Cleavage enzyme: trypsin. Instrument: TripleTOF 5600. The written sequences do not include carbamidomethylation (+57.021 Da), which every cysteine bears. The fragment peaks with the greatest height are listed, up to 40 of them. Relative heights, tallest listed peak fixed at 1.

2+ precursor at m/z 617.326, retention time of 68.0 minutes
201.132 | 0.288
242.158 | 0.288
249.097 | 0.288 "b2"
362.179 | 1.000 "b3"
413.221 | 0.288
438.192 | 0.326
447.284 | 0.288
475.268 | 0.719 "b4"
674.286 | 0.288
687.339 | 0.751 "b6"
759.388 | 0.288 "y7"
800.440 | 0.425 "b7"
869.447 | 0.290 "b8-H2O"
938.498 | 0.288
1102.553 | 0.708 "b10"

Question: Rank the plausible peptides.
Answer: (pyro)-QHLLPDLSSQL
Confidence: 99%
Next best: none in contention